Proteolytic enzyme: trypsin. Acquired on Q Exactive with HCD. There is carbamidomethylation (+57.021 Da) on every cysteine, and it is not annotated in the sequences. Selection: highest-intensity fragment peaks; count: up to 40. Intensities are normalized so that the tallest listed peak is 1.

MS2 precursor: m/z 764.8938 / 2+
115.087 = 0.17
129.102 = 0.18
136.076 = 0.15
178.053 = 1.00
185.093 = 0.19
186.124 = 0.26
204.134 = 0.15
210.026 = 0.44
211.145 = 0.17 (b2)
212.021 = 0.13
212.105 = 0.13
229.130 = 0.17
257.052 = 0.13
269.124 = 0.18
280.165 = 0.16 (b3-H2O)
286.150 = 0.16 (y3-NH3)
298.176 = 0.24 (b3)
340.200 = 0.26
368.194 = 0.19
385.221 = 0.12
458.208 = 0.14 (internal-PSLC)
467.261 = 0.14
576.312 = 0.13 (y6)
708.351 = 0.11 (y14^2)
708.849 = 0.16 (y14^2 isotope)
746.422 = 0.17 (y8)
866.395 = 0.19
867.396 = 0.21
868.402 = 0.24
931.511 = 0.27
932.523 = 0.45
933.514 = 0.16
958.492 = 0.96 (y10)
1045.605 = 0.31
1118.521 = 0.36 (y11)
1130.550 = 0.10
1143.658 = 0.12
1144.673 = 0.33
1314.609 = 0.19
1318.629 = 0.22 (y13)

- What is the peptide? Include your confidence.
  LPSLCPDAVTTAAGR - secure, 99%